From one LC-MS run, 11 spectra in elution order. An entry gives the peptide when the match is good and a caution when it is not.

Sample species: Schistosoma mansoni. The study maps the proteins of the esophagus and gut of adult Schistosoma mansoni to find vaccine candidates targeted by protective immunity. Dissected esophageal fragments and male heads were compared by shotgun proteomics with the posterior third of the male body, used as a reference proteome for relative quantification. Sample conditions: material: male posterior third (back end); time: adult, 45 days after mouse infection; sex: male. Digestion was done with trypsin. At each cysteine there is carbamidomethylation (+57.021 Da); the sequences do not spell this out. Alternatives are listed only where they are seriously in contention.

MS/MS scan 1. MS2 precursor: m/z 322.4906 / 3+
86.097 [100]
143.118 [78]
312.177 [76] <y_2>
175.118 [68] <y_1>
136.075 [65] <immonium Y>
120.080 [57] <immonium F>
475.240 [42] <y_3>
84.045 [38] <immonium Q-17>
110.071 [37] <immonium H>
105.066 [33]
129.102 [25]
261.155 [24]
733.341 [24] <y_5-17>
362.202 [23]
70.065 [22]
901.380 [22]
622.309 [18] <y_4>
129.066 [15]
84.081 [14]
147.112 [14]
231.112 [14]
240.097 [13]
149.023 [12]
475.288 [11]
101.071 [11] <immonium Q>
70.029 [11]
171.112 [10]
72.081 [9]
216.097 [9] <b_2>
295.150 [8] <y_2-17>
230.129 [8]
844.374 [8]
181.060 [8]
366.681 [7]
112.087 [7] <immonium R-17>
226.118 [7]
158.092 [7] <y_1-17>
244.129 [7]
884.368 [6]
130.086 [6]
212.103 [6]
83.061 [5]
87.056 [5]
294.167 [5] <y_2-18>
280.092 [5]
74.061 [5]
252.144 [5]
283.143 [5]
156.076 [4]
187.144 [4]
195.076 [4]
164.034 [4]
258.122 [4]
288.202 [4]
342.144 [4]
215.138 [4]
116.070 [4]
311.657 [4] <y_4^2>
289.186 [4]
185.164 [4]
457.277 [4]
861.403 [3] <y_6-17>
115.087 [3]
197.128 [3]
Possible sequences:
1. SQQFYHR (99%)
PTMs: none; Share of listed intensity explained: 45%; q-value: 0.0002; Protein match: Alpha-1,4 glucan phosphorylase (A0A3Q0KNL7); Stretches of unproven order: S1-Q2

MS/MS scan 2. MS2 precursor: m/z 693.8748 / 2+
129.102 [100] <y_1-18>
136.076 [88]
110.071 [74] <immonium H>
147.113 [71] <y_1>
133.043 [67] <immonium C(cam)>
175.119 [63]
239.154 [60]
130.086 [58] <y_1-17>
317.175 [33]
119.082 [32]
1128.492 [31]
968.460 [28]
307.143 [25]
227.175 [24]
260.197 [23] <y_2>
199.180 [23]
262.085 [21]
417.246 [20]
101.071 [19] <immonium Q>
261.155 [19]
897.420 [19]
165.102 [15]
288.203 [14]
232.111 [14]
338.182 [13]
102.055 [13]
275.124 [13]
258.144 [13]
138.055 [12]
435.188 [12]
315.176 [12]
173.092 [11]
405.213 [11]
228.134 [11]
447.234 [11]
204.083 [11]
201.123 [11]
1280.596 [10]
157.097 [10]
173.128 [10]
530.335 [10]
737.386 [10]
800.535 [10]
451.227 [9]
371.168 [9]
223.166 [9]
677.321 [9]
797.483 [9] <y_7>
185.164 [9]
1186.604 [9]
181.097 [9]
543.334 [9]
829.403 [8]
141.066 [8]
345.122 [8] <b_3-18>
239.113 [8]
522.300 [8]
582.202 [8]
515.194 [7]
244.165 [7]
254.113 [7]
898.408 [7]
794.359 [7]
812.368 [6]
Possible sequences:
1. TTCVQSHTVILK (90%)
PTMs: only the fixed ones; Share of listed intensity explained: 32%; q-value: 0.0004; Protein match: Septin-7.2 (G4VAK1); Stretches of unproven order: T1-Q5, S6-I10

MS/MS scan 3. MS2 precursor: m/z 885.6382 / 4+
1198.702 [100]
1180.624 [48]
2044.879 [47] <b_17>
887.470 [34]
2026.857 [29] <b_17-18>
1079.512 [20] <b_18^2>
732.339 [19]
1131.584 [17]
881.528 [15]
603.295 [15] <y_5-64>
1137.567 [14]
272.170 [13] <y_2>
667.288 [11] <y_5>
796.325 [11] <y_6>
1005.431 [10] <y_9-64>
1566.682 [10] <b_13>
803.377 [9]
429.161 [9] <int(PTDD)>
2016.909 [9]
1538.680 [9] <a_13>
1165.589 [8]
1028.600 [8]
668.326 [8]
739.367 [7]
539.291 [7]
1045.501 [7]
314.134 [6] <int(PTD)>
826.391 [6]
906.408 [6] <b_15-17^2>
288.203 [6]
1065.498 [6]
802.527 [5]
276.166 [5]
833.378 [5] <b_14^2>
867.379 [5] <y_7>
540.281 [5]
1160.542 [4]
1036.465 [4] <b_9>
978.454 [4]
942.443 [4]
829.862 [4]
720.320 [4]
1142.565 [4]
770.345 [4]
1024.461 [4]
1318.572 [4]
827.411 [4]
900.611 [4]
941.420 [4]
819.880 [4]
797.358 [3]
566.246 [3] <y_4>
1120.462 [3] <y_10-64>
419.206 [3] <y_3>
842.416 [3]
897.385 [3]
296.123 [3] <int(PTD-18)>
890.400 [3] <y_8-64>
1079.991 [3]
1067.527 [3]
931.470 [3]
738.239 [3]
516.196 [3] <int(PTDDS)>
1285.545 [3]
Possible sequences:
1. FSNYSNSVHQQHHVYSEIPTDDSAETM(ox)M(ox)PR (90%)
PTMs: oxidation on M27 and oxidation on M28; Share of listed intensity explained: 36%; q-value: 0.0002; Protein match: Erythrocyte membrane protein, putative (A0A5K4F7L8); Stretches of unproven order: F1-H9, Q10-H13, Y15-E17, P19-S23, P29-R30

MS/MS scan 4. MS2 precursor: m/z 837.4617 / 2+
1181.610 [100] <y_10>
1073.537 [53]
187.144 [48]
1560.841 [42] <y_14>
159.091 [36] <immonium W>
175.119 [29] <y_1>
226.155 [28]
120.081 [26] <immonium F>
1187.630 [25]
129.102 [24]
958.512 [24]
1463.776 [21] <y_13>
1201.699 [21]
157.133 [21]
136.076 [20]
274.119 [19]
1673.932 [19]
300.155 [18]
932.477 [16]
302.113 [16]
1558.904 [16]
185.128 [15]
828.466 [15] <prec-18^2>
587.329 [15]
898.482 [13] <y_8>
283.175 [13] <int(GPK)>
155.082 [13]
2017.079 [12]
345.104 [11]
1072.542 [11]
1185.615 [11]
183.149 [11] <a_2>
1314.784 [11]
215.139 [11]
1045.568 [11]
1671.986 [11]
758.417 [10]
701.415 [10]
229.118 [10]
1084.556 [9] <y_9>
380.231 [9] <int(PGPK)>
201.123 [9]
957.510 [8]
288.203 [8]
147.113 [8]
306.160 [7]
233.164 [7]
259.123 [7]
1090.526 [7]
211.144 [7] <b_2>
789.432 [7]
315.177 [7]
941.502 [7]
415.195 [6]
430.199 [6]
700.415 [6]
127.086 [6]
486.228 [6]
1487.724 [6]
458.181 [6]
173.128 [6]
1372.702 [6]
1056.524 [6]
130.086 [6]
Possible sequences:
1. IPGPKPWALTFSFGR (90%)
PTMs: none; Share of listed intensity explained: 33%; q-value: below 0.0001; Protein match: Fructose-bisphosphate aldolase (P53442); Stretches of unproven order: G3-K5, A8-G14
Apparently also in the isolation window: AIDWLDEQINANIR/2 at m/z 835.93, with 185.128 = b_2 | 288.203 = y_2 | 300.155 = b_3 | 587.329 = y_5 | 700.415 = y_6 | 957.510 = y_8 | 1072.542 = y_9 | 1185.615 = y_10

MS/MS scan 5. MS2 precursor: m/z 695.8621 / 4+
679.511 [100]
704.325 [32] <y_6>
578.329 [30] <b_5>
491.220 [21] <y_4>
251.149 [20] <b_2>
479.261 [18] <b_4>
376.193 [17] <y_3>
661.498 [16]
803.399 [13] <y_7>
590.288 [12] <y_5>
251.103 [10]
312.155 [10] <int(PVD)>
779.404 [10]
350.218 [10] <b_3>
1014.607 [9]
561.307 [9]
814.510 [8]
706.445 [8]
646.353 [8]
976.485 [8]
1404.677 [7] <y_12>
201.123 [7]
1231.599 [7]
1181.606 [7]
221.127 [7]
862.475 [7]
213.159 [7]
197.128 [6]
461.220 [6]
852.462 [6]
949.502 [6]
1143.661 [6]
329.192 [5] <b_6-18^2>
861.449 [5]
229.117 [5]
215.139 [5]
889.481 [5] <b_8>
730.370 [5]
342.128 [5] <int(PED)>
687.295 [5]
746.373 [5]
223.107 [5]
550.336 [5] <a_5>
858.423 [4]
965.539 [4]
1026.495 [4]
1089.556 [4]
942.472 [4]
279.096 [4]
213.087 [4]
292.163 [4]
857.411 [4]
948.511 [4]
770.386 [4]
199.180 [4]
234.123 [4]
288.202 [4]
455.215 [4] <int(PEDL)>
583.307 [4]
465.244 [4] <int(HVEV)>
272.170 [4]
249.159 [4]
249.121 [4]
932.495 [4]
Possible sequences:
1. LHVEVPVDPVYKPEDLFVNVDSNR (90%)
PTMs: none; Share of listed intensity explained: 37%; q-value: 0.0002; Protein match: Major egg antigen (A0A5K4F387); Stretches of unproven order: L1-H2, P6-D8, P9-K12, P13-F17, S22-R24

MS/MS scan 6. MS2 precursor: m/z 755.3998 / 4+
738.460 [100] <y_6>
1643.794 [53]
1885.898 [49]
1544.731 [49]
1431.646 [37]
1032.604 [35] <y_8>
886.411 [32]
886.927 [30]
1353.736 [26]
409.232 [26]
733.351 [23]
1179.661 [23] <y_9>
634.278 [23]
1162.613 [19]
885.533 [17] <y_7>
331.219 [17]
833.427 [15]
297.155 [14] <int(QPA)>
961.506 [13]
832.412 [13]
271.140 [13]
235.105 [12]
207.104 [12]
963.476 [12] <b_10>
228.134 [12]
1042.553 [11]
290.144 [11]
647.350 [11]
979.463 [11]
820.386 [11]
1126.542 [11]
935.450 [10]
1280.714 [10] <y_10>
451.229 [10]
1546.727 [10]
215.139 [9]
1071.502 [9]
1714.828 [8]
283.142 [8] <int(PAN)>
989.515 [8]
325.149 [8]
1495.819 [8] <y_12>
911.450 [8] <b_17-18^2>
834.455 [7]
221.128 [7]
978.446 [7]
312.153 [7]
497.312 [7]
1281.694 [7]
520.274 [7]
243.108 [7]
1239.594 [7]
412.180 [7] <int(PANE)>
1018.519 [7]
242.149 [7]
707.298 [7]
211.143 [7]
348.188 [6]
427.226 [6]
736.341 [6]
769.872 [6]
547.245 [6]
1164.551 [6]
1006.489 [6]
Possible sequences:
1. GVQPANEPIGHFYLSQTFFFPQIRPK (90%)
PTMs: none; Share of listed intensity explained: 24%; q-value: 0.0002; Stretches of unproven order: G1-G10, H11-L14, S15-Q16, P21-K26

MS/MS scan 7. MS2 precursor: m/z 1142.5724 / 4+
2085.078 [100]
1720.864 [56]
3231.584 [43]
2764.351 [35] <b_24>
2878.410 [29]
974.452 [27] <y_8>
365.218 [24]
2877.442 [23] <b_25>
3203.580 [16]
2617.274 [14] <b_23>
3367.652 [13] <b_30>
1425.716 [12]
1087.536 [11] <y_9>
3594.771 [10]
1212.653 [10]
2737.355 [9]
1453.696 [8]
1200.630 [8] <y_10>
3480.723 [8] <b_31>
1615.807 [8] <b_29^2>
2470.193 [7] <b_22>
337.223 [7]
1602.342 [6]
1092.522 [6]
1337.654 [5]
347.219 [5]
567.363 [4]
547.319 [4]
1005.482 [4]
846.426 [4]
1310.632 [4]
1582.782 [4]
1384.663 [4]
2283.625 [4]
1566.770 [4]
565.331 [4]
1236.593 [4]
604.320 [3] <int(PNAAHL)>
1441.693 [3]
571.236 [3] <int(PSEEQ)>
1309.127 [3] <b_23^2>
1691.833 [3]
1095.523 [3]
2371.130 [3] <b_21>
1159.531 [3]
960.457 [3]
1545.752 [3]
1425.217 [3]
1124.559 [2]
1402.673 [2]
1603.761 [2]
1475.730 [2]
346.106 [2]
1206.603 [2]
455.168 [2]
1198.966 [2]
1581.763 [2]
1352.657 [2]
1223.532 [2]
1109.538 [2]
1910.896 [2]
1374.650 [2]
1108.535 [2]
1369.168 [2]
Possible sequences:
1. APAFTEAEEEREITSERPEVVVFFIPNAAHLIPSEEQWAK (60%)
Apparently also in the isolation window: TVPPAVPGITFLSGGQSELDATK/2 at m/z 1143.10, with 565.331 = b_6 | 1005.482 = y_10 | 1352.657 = y_13 | 1720.864 = y_17 | 2085.078 = y_21

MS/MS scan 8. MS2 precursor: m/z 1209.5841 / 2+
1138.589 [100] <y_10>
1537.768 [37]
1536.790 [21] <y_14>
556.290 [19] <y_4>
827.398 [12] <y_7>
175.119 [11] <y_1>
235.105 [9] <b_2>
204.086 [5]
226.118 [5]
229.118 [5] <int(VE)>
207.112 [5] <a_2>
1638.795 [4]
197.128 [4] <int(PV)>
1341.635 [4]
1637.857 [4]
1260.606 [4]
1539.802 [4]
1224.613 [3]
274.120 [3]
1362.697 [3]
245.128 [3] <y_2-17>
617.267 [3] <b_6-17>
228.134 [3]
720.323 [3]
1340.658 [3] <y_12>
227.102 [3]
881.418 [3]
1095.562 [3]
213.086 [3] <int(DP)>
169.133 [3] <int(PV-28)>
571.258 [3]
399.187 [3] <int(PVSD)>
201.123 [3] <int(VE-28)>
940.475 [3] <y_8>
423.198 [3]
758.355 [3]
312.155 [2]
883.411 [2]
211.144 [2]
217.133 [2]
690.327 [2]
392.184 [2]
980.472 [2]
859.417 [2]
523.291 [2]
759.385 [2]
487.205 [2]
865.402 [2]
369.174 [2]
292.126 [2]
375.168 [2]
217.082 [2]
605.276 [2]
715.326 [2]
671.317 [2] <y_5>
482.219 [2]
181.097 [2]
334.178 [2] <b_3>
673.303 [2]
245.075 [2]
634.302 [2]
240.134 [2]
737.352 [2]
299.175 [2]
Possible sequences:
1. SFVEGNFTPVSDPTIGVDFFSR (90%)
PTMs: none; Share of listed intensity explained: 58%; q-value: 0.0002; Protein match: Rab-related GTP-binding protein (G4VK66); Stretches of unproven order: S1-F2, E4-T8, P9-V10, S11-D12, P13-T14, G16-V17, F19-S21

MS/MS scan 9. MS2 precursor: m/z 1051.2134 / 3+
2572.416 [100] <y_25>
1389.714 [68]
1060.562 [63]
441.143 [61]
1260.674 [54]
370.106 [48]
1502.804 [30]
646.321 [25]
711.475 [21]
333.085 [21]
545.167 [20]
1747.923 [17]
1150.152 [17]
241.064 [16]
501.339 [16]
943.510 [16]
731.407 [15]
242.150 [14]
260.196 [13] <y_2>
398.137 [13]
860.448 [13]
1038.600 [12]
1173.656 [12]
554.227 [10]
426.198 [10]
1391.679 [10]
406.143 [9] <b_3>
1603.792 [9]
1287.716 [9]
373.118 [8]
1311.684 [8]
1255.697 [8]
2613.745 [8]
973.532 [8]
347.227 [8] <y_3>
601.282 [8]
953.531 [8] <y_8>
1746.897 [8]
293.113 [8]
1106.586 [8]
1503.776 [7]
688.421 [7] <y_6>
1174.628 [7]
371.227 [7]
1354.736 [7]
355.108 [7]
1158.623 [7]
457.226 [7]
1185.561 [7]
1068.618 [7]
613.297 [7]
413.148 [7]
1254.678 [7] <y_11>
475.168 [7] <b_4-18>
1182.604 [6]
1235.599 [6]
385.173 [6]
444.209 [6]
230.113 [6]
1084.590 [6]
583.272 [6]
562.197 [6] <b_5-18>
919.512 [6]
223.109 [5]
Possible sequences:
1. (pyro)-QMYSSPSEAIGRPGGLAVLGIMHQIVESIK (90%)
PTMs: cyclisation to pyroglutamate on the N-terminus; Share of listed intensity explained: 17%; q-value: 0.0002; Stretches of unproven order: Q1-Y3, P6-L19, G20-M22, H23-Q24, I25-E27, I29-K30

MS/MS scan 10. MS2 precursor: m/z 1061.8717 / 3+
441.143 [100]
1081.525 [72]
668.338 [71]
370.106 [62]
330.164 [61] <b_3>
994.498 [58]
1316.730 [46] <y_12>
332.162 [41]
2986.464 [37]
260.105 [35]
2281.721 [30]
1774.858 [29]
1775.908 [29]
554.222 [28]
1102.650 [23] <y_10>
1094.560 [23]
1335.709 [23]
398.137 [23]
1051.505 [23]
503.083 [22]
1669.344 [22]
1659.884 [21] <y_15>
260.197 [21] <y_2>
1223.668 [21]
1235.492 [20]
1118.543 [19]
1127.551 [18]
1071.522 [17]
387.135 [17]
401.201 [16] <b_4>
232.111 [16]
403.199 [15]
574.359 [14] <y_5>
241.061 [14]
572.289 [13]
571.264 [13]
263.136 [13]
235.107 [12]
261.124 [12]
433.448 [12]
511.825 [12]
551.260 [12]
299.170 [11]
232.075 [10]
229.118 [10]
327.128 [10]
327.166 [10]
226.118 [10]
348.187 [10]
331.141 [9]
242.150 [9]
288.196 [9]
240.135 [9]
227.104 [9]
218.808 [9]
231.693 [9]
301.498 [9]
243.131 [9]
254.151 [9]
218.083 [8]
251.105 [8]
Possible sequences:
1. SELACVYAALM(ox)LADDDIDVTADKINTVLK (90%)
PTMs: oxidation on M11; Share of listed intensity explained: 15%; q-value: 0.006; Protein match: Large ribosomal subunit protein P1 (G4VJS1); Stretches of unproven order: S1-L3, C5-D14, D15-I17, D18-V19, T20-I24, N25-V27, L28-K29

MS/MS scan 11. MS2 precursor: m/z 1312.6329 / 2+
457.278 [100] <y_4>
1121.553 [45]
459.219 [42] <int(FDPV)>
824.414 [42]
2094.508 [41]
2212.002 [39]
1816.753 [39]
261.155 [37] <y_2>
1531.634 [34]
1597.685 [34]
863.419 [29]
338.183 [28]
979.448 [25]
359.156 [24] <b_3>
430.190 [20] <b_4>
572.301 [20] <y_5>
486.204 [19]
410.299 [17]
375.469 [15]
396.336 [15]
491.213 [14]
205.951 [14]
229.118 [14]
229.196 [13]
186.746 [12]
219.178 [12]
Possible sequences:
1. TQEAQSGPLWYAMESLIFDPVNK (60%)